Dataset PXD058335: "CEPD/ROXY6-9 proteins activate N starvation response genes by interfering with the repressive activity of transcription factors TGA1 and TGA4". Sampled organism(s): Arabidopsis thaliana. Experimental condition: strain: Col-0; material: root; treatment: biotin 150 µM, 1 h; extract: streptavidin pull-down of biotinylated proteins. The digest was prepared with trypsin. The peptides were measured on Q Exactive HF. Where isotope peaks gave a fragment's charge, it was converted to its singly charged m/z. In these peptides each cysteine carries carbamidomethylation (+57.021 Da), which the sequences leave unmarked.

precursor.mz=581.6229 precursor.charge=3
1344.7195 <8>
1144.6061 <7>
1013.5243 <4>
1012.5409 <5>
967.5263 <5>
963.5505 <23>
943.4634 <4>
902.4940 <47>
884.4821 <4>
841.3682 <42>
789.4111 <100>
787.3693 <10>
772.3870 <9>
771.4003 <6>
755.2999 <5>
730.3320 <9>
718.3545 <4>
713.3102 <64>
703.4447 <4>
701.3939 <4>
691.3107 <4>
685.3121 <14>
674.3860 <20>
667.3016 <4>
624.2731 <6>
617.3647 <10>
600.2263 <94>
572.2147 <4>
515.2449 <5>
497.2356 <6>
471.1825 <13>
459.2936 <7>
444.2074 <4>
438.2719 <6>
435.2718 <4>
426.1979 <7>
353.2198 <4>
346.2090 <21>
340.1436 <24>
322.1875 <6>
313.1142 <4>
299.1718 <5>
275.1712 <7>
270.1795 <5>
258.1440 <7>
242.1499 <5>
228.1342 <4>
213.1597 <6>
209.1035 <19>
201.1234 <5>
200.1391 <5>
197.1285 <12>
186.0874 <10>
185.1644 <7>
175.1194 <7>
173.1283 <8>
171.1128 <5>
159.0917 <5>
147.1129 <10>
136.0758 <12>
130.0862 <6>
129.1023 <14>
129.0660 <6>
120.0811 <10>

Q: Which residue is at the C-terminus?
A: Lysine, written K.

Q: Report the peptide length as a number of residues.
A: Residues: 16.

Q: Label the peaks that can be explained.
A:
- 789.4111: y8
- 600.2263: b5
- 713.3102: b6
- 902.4940: y9
- 841.3682: b7
- 340.1436: b3
- 346.2090: y3
- 674.3860: y7
- 209.1035: b2
- 685.3121: a6
- 129.1023: y1-H2O
- 471.1825: b4
- 147.1129: y1
- 617.3647: y6
- 772.3870: y8-NH3
- 258.1440: y2-NH3
- 275.1712: y2
- 459.2936: y4
- 771.4003: y8-H2O
- 130.0862: y1-NH3
- 1012.5409: y10-H2O
- 242.1499: internal IQ
- 884.4821: y9-H2O
- 1013.5243: y10-NH3

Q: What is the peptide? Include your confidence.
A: AHMMEIQIN[Deamidated]GGTIAQK, almost certain